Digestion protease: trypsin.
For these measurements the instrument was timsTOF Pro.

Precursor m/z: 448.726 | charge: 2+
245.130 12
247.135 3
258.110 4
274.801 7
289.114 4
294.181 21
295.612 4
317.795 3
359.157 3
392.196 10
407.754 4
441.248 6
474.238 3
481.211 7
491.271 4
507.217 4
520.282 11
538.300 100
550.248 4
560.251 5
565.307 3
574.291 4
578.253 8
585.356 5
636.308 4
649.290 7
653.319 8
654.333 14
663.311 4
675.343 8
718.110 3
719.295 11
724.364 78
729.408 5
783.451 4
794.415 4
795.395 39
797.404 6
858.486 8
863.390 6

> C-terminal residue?
The residue is lysine (K).

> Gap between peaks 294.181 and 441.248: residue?
It works out to 147.067, which fits phenylalanine (F) (residue mass 147.068).

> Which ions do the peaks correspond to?
y2	294.18
y3	441.25
y4	538.30
y5	653.32
y6	724.36
y7	795.40
b4	359.16
y5-17	636.31
PF internal	245.13
AAD internal	258.11
PFF internal	392.20

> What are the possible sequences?
TAADPFFK (0.99)

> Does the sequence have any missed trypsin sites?
Zero missed sites.

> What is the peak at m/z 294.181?
The ion observed at m/z 294.181 is y2. It represents the last 2 residues (FK), charge 1+.

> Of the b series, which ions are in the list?
b4.